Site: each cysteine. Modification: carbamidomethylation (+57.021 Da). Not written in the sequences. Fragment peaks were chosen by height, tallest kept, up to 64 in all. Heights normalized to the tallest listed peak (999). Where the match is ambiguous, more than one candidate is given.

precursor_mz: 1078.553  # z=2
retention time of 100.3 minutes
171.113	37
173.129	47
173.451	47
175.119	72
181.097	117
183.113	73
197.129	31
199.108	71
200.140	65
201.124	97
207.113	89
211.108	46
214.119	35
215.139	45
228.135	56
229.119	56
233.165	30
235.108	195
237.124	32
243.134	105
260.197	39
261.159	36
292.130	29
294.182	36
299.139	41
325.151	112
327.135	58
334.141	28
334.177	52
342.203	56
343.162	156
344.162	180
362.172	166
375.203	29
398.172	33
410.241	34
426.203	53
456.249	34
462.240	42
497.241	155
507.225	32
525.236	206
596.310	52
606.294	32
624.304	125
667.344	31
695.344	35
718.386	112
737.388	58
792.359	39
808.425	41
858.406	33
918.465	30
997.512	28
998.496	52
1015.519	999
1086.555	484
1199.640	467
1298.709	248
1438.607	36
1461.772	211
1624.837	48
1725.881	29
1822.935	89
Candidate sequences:
#1 YAVPTYYVLAPAEASSNLAR (prob. 99%)
Theoretical neutral mass: 2155.0950 Da; Matched intensity: 73%; Cleavages seen: 12 of 19; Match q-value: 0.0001; Organism: Fusobacterium nucleatum; Neutral mass: 2155.091 Da
Fragment ions:
AV internal	171.113
y(1)	175.119
PT-H2O internal	181.097
VP internal	197.129
PT internal	199.108
NL-CO internal	200.140
a(2)	207.113
NL internal	228.135
b(2)	235.108
YY-CO internal	299.139
YY internal	327.135
b(3)	334.177
PTY-H2O internal	344.162
PTY internal	362.172
YYV internal	426.203
PTYY internal	525.236
PTYYV internal	624.304
a(6)	667.344
b(6)	695.344
y(7)	718.386
PTYYVL internal	737.388
b(7)	858.406
y(9)	918.465
y(10)-H2O	997.512
y(10)-NH3	998.496
y(10)	1015.519
y(11)	1086.555
y(12)	1199.640
y(13)	1298.709
y(14)	1461.772
y(15)	1624.837
y(16)	1725.881
y(17)	1822.935

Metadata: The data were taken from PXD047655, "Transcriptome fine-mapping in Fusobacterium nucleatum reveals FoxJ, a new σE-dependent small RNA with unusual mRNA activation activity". The sample analysed here came from Fusobacterium nucleatum subsp. nucleatum ATCC 23726. Sample details: strain: ATCC 23726; material: cells; genome: NZ_CP028109.1. Proteins were digested with trypsin. Precursors were fragmented using HCD; instrument: Orbitrap Fusion.